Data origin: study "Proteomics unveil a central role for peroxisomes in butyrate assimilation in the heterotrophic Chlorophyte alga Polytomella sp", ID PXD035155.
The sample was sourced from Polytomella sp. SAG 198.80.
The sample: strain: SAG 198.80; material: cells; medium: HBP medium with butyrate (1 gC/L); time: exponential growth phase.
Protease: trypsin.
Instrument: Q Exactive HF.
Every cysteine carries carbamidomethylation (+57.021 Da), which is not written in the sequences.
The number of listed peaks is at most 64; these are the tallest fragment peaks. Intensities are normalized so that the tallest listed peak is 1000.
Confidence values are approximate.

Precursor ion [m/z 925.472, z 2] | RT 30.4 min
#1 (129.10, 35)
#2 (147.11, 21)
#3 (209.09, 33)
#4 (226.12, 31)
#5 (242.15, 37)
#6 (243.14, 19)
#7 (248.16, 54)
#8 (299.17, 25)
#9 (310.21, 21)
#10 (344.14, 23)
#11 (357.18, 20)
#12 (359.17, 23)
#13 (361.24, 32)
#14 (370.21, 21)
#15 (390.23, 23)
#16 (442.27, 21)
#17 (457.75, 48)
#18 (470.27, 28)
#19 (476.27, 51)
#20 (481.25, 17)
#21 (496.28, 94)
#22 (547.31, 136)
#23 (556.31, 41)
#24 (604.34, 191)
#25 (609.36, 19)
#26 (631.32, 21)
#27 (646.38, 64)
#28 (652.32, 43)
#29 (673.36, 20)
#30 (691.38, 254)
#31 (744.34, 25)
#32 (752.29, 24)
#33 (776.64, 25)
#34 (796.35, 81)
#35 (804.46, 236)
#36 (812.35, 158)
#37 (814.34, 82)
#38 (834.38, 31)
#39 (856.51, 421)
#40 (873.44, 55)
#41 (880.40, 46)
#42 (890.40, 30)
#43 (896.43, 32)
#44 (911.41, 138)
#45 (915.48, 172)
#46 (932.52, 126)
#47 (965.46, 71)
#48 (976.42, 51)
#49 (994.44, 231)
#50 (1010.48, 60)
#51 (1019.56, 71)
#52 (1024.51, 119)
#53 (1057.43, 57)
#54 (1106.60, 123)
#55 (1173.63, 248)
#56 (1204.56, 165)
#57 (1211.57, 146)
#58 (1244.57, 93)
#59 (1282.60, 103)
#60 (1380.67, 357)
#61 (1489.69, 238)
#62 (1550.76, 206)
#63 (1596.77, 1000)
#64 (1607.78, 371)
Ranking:
1. NKGGLGGCSYPLVADITK (confidence 99%)
PTMs: only the fixed ones
Theoretical neutral mass: 1848.9404 Da
Intensity explained: 44%
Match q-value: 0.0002
Protein match: Peroxiredoxin (PPAR00522_LOCUS22015, A0A7S0YR55)
Protein positions: 90-107
Precursor neutral mass: 1848.929 Da
Residues the ladder does not order: N1-K2, G6-C8, P11-L12
Labelled peaks: 147.11 y1 +K, 248.16 y2 +T, 361.24 y3 +I, 476.27 y4 +D, 547.31 y5 +A, 646.38 y6 +V, 856.51 y8 +PL, 1019.56 y9 +Y, 1106.60 y10 +S, 1380.67 y13 +GGC, 1550.76 y15 +GL, 1607.78 y16 +G, 243.14 b2 +NK, 357.18 b4 +GG, 470.27 b5 +L, 744.34 b8 +GGC, 994.44 b10 +SY, 1204.56 b12 +PL, 652.32 b13++ +V, 1489.69 b15 +AD, 129.10 y1-H2O, 226.12 b2-NH3, 814.34 b9-NH3, 976.42 b10-H2O, 442.27 a5, 310.21 internal PLV, 496.28 internal PLVAD, 609.36 internal PLVADI